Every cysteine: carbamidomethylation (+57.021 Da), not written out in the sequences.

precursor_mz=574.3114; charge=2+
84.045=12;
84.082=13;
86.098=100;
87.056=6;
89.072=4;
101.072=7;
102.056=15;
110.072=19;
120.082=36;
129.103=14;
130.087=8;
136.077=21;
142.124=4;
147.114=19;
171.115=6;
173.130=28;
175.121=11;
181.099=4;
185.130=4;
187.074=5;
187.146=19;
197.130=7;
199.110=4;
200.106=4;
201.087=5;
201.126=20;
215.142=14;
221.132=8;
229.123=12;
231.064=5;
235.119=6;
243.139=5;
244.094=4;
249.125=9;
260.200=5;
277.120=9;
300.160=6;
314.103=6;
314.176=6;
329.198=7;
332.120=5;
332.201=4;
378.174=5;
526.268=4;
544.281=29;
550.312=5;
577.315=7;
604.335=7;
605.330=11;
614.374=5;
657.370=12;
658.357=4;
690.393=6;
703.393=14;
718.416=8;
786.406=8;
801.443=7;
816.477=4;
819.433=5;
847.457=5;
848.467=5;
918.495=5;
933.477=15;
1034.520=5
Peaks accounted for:
y1	147.114
y3	332.201
y5	544.281
y6	657.370
y7	786.406
y8	933.477
y9	1034.520
b2	215.142
b5	604.335
y1-H2O	129.103
y1-NH3	130.087
y2-NH3	201.126
y5-H2O	526.268
b2-H2O	197.130
a2	187.146
int(TF-CO)	221.132
int(TF)	249.125
int(FE)	277.120
immonium E-H2O	84.045
immonium K-NH3	84.082
immonium L/I	86.098
immonium N	87.056
immonium E	102.056
immonium F	120.082
Ranking:
#1 ITFELPDNAK | 98%
Intensity explained: 57%
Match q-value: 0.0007
Measured neutral mass: 1146.608 Da
Order not fixed by the main ion series: P6-D7, N8-A9

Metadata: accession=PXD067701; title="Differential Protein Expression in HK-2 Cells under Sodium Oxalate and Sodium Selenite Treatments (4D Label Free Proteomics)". Species: Homo sapiens. Recorded for this sample: strain: HK-2; material: cells. For digestion, trypsin was used. Mass spectrometer: Q Exactive. Fragmentation method: HCD.